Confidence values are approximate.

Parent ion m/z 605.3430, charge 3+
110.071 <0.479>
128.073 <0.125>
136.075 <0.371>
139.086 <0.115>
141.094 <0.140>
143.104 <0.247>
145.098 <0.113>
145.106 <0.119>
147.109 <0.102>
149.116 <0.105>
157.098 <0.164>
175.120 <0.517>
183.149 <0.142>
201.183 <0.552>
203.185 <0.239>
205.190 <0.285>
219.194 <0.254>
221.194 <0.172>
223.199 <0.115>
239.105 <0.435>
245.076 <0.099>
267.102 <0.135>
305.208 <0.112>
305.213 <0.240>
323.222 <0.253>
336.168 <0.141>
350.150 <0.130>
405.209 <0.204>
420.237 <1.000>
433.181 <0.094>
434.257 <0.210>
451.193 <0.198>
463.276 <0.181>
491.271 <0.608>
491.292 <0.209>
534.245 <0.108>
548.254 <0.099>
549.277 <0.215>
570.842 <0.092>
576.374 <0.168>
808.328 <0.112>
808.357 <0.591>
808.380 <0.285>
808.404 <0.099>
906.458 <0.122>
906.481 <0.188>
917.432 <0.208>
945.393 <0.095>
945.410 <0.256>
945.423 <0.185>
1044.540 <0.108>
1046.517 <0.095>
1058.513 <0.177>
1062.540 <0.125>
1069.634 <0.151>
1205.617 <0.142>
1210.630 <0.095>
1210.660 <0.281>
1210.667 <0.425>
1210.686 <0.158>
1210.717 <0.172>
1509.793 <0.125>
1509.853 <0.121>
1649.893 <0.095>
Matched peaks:
- 175.120: y1
- 405.209: y3
- 534.245: y4
- 1210.667: y7
- 420.237: b1
- 491.271: b2
- 463.276: a2
- 576.374: a3
- 305.213: tag ion
Sequence: (itraq8)-DAIPFK(itraq8)ETER [firm]
Calculated mass: 1813.0195 Da; Share of listed intensity explained: 25%; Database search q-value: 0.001; Protein: Microtubule-associated protein (MAP4, A0ABI8AQJ9); Observed mass: 1813.007 Da; Order not shown by the fragments: P4-K6, T8-E9

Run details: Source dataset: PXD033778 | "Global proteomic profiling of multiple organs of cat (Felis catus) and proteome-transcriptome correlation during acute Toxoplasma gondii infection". This one is from Felis catus. Conditions of this sample: time: 7 days post-infection. Enzyme: trypsin. Run on TripleTOF 5600.